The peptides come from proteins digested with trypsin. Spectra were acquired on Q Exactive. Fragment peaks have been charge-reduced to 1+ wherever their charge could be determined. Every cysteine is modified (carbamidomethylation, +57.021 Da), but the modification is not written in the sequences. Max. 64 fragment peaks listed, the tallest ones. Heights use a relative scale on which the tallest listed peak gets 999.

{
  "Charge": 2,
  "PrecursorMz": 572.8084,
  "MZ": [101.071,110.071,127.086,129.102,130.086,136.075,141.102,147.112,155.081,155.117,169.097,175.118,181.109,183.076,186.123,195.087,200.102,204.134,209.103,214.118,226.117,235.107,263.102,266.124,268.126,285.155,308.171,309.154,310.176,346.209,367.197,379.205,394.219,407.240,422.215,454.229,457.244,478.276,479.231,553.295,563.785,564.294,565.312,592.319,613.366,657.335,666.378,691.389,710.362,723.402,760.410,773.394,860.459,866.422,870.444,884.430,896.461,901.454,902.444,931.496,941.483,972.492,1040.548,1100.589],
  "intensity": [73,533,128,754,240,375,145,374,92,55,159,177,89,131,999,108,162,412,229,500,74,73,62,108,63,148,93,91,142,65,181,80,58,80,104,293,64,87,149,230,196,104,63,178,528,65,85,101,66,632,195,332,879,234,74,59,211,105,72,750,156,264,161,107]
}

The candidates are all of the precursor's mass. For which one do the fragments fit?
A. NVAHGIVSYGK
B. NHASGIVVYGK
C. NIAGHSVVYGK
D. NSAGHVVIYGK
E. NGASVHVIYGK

Best fit: A

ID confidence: 0.99
Peaks accounted for:
110.071,immonium H
129.102,y1-H2O
130.086,y1-NH3
136.075,immonium Y
147.112,y1
181.109,internal-AH-CO
186.123,a2
195.087,internal-HG
204.134,y2
209.103,internal-AH
214.118,b2
266.124,internal-AHG
268.126,b3-NH3
285.155,b3
308.171,internal-VAH
367.197,y3
394.219,a4
407.240,internal-HGIV
422.215,b4
454.229,y4
457.244,y9-H2O^2+
479.231,b5
553.295,y5
564.294,precursor-NH3^2+
592.319,b6
666.378,y6
691.389,b7
723.402,y7
760.410,b8-H2O
860.459,y8
931.496,y9
941.483,b9